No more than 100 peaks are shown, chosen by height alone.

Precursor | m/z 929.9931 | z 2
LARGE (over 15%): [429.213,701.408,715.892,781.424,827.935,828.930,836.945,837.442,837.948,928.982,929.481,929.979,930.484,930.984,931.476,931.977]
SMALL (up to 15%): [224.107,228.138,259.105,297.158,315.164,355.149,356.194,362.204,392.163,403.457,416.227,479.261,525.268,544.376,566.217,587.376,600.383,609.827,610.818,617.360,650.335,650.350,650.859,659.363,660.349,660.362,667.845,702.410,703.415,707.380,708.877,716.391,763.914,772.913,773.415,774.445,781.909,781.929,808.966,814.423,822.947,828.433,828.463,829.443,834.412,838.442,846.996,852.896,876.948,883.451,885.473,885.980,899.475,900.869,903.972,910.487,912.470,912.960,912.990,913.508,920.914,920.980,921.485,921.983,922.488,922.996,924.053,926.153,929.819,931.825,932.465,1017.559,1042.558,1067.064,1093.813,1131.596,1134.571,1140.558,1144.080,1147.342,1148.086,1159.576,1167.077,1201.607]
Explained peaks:
* 836.945 = b(14)^2
* 837.442 = b(14)^2 13C
* 701.408 = b(6)
* 429.213 = y(4)
* 828.930 = b(14)-H2O^2 13C2
* 827.935 = b(14)-H2O^2
* 837.948 = b(14)^2 13C2
* 715.892 = b(12)^2
* 609.827 = b(10)^2
* 921.485 = p-NH3^2
* 702.410 = b(6) 13C
* 828.433 = b(14)-H2O^2 13C
* 315.164 = y(3)
* 772.913 = b(13)^2
* 922.488 = p-NH3^2 13C2
* 773.415 = b(13)^2 13C
* 356.194 = INQ internal
* 921.983 = p-NH3^2 13C
* 525.268 = y(5)-NH3
* 587.376 = b(5)
* 650.350 = b(11)-H2O^2
* 297.158 = y(3)-H2O
* 838.442 = b(14)^2 13C3
* 1201.607 = b(10)-NH3
* 1140.558 = y(10)-H2O
* 716.391 = b(12)^2 13C
* 922.996 = p-NH3^2 13C3
* 1131.596 = b(9)
* 659.363 = b(11)^2
* 920.980 = p-H2O^2
* 885.473 = b(15)^2
* 876.948 = b(15)-NH3^2
* 885.980 = b(15)^2 13C
* 703.415 = b(6) 13C2
* 707.380 = b(12)-NH3^2
* 763.914 = b(13)-H2O^2
First choice: VALFRNW[Oxidation]IDSVINQPA, likely

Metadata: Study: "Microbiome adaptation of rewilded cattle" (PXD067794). Sample source (organism): Bos taurus. Recorded for this sample: material: feces; setting: rewilded free-ranging herd, forest and coastal foraging; extract: microbial cell protein, in-gel tryptic digest. Enzyme: trypsin. Source instrument: timsTOF Pro.